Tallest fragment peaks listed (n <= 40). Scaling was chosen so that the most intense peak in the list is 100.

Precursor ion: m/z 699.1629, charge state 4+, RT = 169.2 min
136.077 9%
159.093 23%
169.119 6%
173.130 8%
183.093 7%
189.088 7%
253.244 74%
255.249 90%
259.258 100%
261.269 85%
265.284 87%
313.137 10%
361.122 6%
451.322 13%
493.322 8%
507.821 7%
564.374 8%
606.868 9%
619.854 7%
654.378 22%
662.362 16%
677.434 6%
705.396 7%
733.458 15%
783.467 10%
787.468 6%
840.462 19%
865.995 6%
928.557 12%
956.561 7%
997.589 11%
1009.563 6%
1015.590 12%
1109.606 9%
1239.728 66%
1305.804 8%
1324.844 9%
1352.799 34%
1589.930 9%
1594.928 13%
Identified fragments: 733.46 b7++ | 783.47 y7-NH3 | 928.56 y8 | 997.59 b12++ | 1015.59 y9 | 1239.73 b5 | 1352.80 b6 | 1594.93 b8
Call: (tmtpro)-K(tmtpro)FEPEILEAISQNSVVIIR
Est. probability: 90%
Other contenders: n/a
Molecular formula: C115[13C]14H215N27[15N]4O36 | Monoisotopic mass: 2792.6297 Da | Matched intensity: 20% | Neutral mass: 2792.622 Da | Stretches of unproven order: K1-E5, A9-I10, N13-R19

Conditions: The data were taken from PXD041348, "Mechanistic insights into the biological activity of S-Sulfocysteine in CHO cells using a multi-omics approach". The specimen is from Cricetulus griseus. The proteins underwent trypsin digestion. Spectra were acquired on timsTOF Pro.